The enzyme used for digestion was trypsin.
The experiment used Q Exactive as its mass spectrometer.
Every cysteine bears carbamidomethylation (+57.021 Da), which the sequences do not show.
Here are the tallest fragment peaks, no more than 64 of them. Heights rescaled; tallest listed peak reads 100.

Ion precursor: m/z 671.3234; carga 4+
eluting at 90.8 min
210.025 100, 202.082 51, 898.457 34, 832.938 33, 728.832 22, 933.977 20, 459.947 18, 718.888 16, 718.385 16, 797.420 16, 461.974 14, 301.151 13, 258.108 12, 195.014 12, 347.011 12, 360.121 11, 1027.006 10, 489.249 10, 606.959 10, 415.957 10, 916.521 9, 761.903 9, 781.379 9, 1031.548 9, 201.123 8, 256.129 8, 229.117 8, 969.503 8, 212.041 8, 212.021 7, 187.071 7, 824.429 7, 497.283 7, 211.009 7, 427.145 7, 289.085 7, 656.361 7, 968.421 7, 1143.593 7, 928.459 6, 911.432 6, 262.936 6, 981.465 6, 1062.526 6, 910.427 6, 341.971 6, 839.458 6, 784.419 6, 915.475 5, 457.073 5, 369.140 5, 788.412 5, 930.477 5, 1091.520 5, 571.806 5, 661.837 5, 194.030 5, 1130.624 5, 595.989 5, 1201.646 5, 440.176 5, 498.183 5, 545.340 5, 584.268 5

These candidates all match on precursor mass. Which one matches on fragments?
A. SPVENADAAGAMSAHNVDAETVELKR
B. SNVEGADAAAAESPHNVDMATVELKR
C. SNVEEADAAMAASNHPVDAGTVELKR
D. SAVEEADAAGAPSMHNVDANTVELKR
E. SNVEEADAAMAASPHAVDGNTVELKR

E

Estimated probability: 0.99
Peak labels: 545.340 = y4, 916.521 = y8, 1031.548 = y9, 1130.624 = y10, 1201.646 = y11, 718.385 = y13^2, 761.903 = y14^2, 797.420 = y15^2, 832.938 = y16^2, 898.457 = y17^2, 933.977 = y18^2, 969.503 = y19^2, 1027.006 = y20^2, 1062.526 = y21^2, 202.082 = b2, 301.151 = b3, 788.412 = y15-H2O^2, 824.429 = y16-NH3^2, 256.129 = internal-ASP, 258.108 = internal-ADA, 718.888 = y13^2 isotope